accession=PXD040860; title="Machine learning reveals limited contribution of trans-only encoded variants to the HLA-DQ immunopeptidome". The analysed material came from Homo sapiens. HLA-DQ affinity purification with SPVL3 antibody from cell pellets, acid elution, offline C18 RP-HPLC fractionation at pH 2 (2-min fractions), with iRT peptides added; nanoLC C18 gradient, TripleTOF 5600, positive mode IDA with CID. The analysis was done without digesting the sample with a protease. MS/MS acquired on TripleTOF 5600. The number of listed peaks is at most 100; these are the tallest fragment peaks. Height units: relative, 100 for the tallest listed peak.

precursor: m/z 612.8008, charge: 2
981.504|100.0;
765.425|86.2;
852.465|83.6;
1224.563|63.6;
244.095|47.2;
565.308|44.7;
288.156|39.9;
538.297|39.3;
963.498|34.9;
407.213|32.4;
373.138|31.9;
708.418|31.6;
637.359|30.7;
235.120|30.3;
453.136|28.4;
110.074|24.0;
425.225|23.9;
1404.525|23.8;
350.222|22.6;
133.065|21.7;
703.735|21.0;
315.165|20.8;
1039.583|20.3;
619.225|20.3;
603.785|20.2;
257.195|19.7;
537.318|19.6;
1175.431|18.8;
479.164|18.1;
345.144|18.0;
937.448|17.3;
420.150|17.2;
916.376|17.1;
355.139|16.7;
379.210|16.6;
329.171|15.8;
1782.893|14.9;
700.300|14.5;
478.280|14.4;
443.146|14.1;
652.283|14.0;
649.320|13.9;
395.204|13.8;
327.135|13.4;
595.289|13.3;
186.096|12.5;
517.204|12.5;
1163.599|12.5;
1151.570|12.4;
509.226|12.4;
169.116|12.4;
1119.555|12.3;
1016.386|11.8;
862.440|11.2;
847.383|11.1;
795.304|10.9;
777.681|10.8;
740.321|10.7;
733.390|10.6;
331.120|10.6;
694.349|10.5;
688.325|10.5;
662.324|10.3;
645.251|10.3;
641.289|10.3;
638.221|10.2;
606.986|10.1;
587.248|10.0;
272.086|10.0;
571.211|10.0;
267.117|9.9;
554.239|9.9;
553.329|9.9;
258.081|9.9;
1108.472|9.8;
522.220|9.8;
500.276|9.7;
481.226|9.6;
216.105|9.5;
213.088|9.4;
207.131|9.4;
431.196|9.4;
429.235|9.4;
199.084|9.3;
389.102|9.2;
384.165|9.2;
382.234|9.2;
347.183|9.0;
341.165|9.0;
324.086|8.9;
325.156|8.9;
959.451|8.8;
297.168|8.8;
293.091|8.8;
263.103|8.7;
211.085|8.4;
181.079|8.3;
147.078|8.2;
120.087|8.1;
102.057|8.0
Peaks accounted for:
y3 288.156
y4 425.225
y5 538.297
y6 637.359
y7 708.418
y8 765.425
y9 852.465
y10 981.504
b2 244.095
b3 373.138
b5 517.204
b9 937.448
y1-H2O 102.057
y4-H2O 407.213
y10-H2O 963.498
b3-H2O 355.139
b4-NH3 443.146
b6-NH3 571.211
b10-NH3^2 509.226
a2 216.105
a3 345.144
precursor-H2O^2 603.785
HP internal 235.120
SGAV internal 315.165
VIH internal 350.222
imm H 110.074
Peptide call: DQESGAVIHPAT
Confidence: 99%
Calculated mass: 1223.5782 Da | Error: +7.2 ppm | Explained intensity: 45% | From protein: Tumor necrosis factor receptor superfamily member 19 (TNFRSF19, Q9NS68) | Stretches of unproven order: D1-Q2, P10-T12